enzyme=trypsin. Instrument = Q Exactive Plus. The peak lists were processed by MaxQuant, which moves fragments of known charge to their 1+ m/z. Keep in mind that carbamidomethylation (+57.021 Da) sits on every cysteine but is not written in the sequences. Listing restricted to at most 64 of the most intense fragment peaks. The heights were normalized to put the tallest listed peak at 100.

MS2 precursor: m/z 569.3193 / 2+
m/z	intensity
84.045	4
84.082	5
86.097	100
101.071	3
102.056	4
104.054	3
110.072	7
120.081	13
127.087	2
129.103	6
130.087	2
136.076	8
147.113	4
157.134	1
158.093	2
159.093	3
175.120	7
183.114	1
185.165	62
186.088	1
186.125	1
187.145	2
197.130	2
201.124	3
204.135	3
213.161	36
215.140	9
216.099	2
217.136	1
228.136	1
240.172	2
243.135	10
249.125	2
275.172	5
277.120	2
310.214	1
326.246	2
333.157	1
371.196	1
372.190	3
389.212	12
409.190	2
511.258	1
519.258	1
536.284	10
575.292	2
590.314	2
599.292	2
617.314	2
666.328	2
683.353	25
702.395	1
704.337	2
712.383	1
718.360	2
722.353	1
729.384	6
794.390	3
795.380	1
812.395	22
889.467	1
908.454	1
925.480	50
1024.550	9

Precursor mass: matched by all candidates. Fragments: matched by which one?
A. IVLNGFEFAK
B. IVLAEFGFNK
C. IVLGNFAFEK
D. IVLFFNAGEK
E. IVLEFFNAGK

Answer: E
The number of matched b and y ions is 6 for A, 6 for B, 6 for C, 6 for D and 11 for E.

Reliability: 99%
Peak annotations: 86.10 = Imm-L/I, 185.17 = a(2)+, 925.48 = y(8)+, 213.16 = b(2)+, 683.35 = y(6)+, 812.40 = y(7)+, 120.08 = Imm-F, 389.21 = y(4)+, 536.28 = y(5)+, 243.14 = internal LE, 215.14 = internal LE-CO, 1024.55 = y(9)+, 129.10 = y(1)-H2O+, 275.17 = y(3)+, 84.08 = Imm-K-NH3, 102.06 = Imm-E, 84.05 = Imm-E-H2O, 147.11 = y(1)+, 372.19 = y(4)-NH3+, 204.14 = y(2)+, 794.39 = y(7)-H2O+, 326.25 = b(3)+, 666.33 = y(6)-NH3+, 409.19 = internal FFN, 277.12 = internal EF, 130.09 = y(1)-NH3+, 249.13 = internal EF-CO, 158.09 = internal NA-CO, 908.45 = y(8)-NH3+, 519.26 = y(5)-NH3+, 333.16 = internal FNA, 186.09 = internal NA, 186.13 = y(2)-H2O+